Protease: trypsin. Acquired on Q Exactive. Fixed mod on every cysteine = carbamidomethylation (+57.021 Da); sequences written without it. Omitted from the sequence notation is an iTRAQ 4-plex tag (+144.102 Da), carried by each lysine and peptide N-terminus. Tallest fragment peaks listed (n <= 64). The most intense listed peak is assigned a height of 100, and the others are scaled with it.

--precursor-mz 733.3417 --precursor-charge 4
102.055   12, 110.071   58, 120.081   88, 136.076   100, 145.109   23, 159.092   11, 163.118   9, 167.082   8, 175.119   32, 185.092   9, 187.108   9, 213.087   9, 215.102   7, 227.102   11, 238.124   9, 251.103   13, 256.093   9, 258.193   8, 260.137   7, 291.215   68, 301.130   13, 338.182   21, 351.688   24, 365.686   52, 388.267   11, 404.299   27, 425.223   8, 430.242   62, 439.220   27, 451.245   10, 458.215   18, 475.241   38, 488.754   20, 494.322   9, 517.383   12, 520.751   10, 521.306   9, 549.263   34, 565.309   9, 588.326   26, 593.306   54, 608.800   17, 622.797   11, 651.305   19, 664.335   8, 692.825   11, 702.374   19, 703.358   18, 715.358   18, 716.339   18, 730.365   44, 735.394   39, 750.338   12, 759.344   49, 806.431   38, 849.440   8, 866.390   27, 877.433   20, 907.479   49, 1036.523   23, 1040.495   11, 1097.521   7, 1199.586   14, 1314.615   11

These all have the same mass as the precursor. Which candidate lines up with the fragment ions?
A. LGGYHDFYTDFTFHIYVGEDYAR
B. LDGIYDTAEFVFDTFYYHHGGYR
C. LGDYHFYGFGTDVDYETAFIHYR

Answer: C, LGDYHFYGFGTDVDYETAFIHYR. Compare the matched b and y ions: 4 for A, 4 for B and 26 for C.

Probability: 99%
What each peak is: {"175.12": "y1", "338.18": "y2", "475.24": "y3", "238.12": "y3²⁺", "588.33": "y4", "735.39": "y5", "806.43": "y6", "907.48": "y7", "1036.52": "y8", "1199.59": "y9", "1314.62": "y10", "258.19": "b1", "430.24": "b3", "593.31": "b4", "730.37": "b5", "365.69": "b5²⁺", "877.43": "b6", "439.22": "b6²⁺", "1040.50": "b7", "520.75": "b7²⁺", "1097.52": "b8", "549.26": "b8²⁺", "622.80": "b9²⁺", "651.31": "b10²⁺", "759.34": "b12²⁺", "866.39": "b14²⁺", "458.22": "y3-NH3", "692.83": "b11-H2O²⁺", "750.34": "b12-H2O²⁺", "565.31": "a4", "702.37": "a5", "849.44": "a6", "187.11": "internal DV-CO", "215.10": "internal DV", "301.13": "internal YH", "102.06": "imm E", "110.07": "imm H", "120.08": "imm F", "136.08": "imm Y", "145.11": "cleaved tag"}